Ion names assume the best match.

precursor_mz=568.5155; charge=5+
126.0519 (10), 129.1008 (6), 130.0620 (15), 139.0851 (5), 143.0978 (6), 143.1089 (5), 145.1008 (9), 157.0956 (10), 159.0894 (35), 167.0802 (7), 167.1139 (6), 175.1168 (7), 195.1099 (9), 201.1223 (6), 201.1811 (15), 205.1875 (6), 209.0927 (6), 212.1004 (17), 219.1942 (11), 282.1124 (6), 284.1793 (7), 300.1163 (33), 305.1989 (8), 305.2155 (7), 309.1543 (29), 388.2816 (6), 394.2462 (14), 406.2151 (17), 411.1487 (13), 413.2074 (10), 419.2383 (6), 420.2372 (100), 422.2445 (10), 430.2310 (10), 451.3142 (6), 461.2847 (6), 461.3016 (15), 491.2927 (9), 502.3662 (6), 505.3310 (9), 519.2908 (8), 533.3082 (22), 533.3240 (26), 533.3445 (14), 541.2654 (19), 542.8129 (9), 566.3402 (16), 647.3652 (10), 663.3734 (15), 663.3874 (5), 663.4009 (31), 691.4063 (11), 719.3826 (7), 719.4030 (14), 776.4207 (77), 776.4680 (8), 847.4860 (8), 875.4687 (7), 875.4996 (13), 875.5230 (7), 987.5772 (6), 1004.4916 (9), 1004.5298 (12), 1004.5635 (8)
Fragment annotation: {"566.34": "y2", "663.40": "y3", "776.47": "y4", "987.58": "y6", "542.81": "y7++", "420.24": "b1", "533.32": "b2", "719.40": "b3", "776.42": "b4", "875.50": "b5", "1004.53": "b6", "505.33": "a2", "691.41": "a3", "129.10": "int GV-CO", "157.10": "int GV", "195.11": "int PP", "212.10": "int PN", "300.12": "int PSD", "309.15": "int PPN", "519.29": "int PPPNL", "159.09": "imm(W)"}
Rank 1: (+304.21)-DIWGVEPSDLQIPPPNLPK(+304.21)D
Posterior probability: 0.99
Bonds covered: 11 of 19
Source protein: Alpha-1,4 glucan phosphorylase (PYGL, A0ABI7VWS2)
Location: 854-873
Taxon: Felis catus
Residues whose order the peaks leave open: P7-P13, P15-N16, K19-D20

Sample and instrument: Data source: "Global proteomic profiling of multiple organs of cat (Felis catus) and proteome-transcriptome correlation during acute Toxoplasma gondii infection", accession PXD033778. The sample originates from Felis catus. enzyme=trypsin. Spectrometer: TripleTOF 5600.